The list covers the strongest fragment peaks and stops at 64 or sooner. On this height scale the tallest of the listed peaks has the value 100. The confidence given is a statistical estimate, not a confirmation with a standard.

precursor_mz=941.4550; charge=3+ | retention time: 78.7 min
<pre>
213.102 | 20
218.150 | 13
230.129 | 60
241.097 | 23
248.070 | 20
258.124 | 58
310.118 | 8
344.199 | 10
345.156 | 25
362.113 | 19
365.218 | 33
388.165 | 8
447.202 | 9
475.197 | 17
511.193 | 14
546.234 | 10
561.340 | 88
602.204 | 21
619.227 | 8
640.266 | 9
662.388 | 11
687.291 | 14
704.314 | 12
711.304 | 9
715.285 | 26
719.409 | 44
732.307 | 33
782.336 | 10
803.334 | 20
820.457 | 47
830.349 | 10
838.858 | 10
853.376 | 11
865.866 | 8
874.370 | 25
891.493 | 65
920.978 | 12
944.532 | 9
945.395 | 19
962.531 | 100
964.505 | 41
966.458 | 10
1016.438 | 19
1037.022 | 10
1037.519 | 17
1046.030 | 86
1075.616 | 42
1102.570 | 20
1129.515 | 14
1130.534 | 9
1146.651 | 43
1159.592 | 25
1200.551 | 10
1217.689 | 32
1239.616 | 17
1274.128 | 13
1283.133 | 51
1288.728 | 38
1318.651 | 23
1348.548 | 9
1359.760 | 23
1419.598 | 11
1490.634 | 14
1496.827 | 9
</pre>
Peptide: WASC[Carbamidomethyl]NIYSTQDHAAAAIAATGTPVFAK
Confidence in the match: confident
Modifications: carbamidomethylation on C4 | Formula: C125H188N34O39S | Error: -2.2 ppm | Share of listed intensity explained: 81% | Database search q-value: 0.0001 | Protein match: Adenosylhomocysteinase (ahcY, A0ABX6EJY7) | Location: 78-104 | Precursor neutral mass: 2821.343 Da | Residues whose order the peaks leave open: T9-D11, P23-V24, A26-K27
Ion assignments:
218.150  y_2
230.129  a_2
248.070  SC[Carbamidomethyl] internal
258.124  b_2
344.199  PVF internal
345.156  b_3
362.113  SC[Carbamidomethyl]N internal
365.218  y_3
388.165  C[Carbamidomethyl]NI internal
475.197  SC[Carbamidomethyl]NI internal
561.340  y_5
602.204  b_5-NH3
619.227  b_5
662.388  y_6
704.314  a_6
715.285  b_6-NH3
719.409  y_7
732.307  b_6
803.334  b_14++
820.457  y_8
830.349  b_15-NH3++
838.858  b_15++
865.866  b_16-NH3++
891.493  y_9
920.978  y_19++
962.531  y_10
964.505  y_20++
1037.022  y_21-H2O++
1037.519  y_21-NH3++
1046.030  y_21++
1075.616  y_11
1102.570  y_22++
1146.651  y_12
1159.592  y_23++
1217.689  y_13
1239.616  y_24++
1274.128  y_25-H2O++
1283.133  y_25++
1288.728  y_14
1318.651  y_26++
1359.760  y_15
1496.827  y_16

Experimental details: The biological source of the sample is Methylocystis hydrogenophila. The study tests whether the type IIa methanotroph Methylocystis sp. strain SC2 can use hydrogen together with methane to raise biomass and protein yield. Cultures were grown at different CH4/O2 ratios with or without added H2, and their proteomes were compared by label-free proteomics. Recorded for this sample: strain: SC2; material: cells. The protease used was trypsin. Source instrument: Q Exactive.